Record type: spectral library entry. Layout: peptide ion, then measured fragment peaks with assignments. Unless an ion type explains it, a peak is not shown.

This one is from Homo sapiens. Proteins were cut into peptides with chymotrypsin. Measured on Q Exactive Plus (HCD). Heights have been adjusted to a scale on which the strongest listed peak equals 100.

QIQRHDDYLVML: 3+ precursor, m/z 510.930
1056.483 : 10 b(8)
1039.450 : 5 b(8)-NH3
893.424 : 11 b(7)
634.821 : 11 b(10)++
585.288 : 59 b(9)++
576.278 : 13 b(9)-H2O++
528.746 : 100 b(8)++
520.235 : 30 b(8)-NH3++
519.740 : 18 b(8)-H2O++
447.215 : 59 b(7)++
438.701 : 22 b(7)-NH3++
438.209 : 16 b(7)-H2O++
381.186 : 4 b(6)-NH3++
263.142 : 26 y(2)
242.150 : 6 b(2)
214.155 : 6 a(2)
136.076 : 18 imm(Y)
132.102 : 81 y(1)
110.072 : 24 imm(H)
104.053 : 59 imm(M)
101.071 : 6 a(1)
Probability: 99%